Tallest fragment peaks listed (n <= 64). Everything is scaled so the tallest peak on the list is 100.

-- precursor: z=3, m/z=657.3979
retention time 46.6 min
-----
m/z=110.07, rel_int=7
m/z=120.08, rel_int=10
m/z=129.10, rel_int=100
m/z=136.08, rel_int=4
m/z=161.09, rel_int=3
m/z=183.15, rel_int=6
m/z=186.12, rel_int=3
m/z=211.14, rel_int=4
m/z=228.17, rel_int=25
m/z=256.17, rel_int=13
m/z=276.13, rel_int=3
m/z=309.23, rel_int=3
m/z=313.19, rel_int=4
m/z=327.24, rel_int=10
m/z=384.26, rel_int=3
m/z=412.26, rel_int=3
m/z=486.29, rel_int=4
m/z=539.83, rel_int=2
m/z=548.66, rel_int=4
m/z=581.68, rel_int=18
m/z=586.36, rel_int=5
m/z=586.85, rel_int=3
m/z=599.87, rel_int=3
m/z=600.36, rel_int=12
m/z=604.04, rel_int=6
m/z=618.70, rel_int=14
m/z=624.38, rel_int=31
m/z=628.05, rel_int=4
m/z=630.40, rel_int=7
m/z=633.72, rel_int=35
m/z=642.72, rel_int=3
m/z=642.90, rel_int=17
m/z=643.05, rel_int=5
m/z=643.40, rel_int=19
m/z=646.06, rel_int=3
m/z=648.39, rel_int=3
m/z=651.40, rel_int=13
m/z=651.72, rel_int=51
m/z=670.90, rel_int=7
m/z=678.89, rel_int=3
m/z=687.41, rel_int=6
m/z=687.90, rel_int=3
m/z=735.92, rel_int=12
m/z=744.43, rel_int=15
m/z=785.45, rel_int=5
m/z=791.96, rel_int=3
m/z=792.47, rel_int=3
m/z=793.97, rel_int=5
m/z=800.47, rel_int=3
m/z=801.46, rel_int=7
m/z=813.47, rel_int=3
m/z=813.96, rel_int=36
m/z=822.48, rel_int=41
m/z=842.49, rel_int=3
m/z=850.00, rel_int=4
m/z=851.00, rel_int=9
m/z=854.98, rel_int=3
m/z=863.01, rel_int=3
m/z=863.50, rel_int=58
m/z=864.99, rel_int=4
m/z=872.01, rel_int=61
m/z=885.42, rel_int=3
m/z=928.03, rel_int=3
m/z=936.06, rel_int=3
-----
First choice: VKVGVNGFGRIGRLVTRAA (high, 99%)
Modifications: none
Elemental formula: C87H152N30O22
Error: +1.1 ppm
Share of listed intensity explained: 60%
Backbone bonds with an ion: 9 of 18
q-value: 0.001
Protein: Glyceraldehyde-3-phosphate dehydrogenase (GAPDH, P04406)
Protein positions: 4-22
Annotation: 161.09: y2+, 630.40: y6+, 687.41: y13++, 744.43: y14++, 793.97: y15++, 822.48: y16++, 548.66: y16+++, 872.01: y17++, 581.68: y17+++, 936.06: y18++, 624.38: y18+++, 228.17: b2+, 327.24: b3+, 384.26: b4+, 801.46: b8+, 670.90: b13++, 678.89: y13-NH3++, 735.92: y14-NH3++, 785.45: y15-NH3++, 813.47: y16-H2O++, 813.96: y16-NH3++, 863.01: y17-H2O++, 863.50: y17-NH3++, 211.14: b2-NH3+, 309.23: b3-H2O+, 651.40: precursor-H2O+++, 651.72: precursor-NH3+++, 256.17: VGV internal, 120.08: Imm-F

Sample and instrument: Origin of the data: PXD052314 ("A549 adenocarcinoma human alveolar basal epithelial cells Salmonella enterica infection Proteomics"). Organisms in this study: Escherichia coli and Homo sapiens. Experimental condition: strain: A549; material: cells. Sample preparation did not include digestion with a protease. Setup: Orbitrap Exploris 480, HCD.